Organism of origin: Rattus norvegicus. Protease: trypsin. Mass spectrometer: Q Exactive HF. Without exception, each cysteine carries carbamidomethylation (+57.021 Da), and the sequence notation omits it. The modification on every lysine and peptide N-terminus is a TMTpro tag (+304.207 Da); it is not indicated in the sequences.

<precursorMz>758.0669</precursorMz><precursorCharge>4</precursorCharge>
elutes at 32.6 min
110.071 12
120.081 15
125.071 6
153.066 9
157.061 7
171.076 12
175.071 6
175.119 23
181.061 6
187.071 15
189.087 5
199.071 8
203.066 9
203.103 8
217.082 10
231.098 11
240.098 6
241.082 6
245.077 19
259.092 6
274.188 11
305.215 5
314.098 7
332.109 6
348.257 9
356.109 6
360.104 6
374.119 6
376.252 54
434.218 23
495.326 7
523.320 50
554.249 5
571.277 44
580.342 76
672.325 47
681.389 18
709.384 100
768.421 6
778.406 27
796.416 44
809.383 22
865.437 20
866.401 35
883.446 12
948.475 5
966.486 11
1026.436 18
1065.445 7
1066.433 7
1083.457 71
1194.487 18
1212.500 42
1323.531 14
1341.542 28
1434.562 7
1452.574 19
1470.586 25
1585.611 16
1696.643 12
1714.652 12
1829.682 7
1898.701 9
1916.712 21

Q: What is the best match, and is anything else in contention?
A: AFGESSTESDEDEEEGCGHTHCVR
Estimated probability: 0.99
Alternatives: n/a

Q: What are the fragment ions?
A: 175.12 (y1), 274.19 (y2), 434.22 (y3), 571.28 (y4), 672.33 (y5), 809.38 (y6), 866.40 (y7), 1026.44 (y8), 1083.46 (y9), 1212.50 (y10), 1341.54 (y11), 1470.59 (y12), 1585.61 (y13), 1714.65 (y14), 1829.68 (y15), 1916.71 (y16), 376.25 (b1), 523.32 (b2), 580.34 (b3), 709.38 (b4), 796.42 (b5), 883.45 (b6), 554.25 (y4-NH3), 1065.45 (y9-H2O), 1066.43 (y9-NH3), 1194.49 (y10-H2O), 1323.53 (y11-H2O), 1452.57 (y12-H2O), 1696.64 (y14-H2O), 1898.70 (y16-H2O), 778.41 (b5-H2O), 865.44 (b6-H2O), 966.49 (b7-H2O), 348.26 (a1), 495.33 (a2), 681.39 (a4), 768.42 (a5), 157.06 (internal SS-H2O), 171.08 (internal ST-H2O), 175.07 (internal SS), 187.07 (internal GE), 189.09 (internal ST), 199.07 (internal ES-H2O), 203.07 (internal SD), 203.10 (internal TE-CO), 217.08 (internal ES), 231.10 (internal TE), 241.08 (internal EE-H2O), 245.08 (internal DE), 259.09 (internal EE), 314.10 (internal ESD-H2O), 332.11 (internal ESD), 356.11 (internal EDE-H2O), 360.10 (internal DED), 374.12 (internal EDE), 110.07 (H immonium), 120.08 (F immonium), 305.22 (whole tag)

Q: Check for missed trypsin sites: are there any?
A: Zero missed sites.

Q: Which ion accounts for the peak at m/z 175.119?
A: Assignment for m/z 175.119: y1, i.e. the last residue (R), charge 1+.

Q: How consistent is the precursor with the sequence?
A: Theory gives m/z 758.0666; the error is then +0.4 ppm.

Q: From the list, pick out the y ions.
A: y1, y2, y3, y4, y5, y6, y7, y8, y9, y10, y11, y12, y13, y14, y15 and y16.